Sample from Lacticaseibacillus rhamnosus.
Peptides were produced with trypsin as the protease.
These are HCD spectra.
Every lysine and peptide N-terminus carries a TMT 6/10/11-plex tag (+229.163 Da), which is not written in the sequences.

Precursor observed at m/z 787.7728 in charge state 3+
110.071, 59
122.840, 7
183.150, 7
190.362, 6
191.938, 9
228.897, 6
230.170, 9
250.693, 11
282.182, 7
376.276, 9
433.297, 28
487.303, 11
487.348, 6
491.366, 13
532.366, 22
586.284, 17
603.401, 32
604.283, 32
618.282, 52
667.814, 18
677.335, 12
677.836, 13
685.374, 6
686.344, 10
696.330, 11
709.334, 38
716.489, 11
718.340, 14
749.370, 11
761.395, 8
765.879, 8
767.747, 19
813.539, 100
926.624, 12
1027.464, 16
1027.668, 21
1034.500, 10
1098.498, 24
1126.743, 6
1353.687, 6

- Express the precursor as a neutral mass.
  Subtract 1.00728 from the m/z and multiply the result by 3: 2360.297 Da.

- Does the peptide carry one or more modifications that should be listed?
  Yes. Modification(s): oxidation on M4 and deamidation on N5.

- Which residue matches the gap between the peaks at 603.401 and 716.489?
  Taking the difference yields 113.088, in agreement with leucine or isoleucine (L/I), residue mass 113.084.

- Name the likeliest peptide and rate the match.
  GTVM(ox)N(deam)YDAHVTLPIAVGK (98%)

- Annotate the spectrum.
  110.071 -> imm(H), 230.170 -> intact tag, 282.182 -> internal PIA, 376.276 -> y1, 433.297 -> y2, 487.303 -> b3, 532.366 -> y3, 603.401 -> y4, 618.282 -> b9++, 667.814 -> b10++, 685.374 -> b5-CH4SO, 709.334 -> b11-H2O++, 716.489 -> y5, 718.340 -> b11++, 749.370 -> b5, 765.879 -> b12-H2O++, 813.539 -> y6, 926.624 -> y7, 1027.464 -> b7, 1027.668 -> y8, 1034.500 -> b8-CH4SO, 1098.498 -> b8, 1126.743 -> y9

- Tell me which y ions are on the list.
  y1, y2, y3, y4, y5, y6, y7, y8 and y9.

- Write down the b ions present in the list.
  b3, b5, b7, b8, b9, b10 and b11.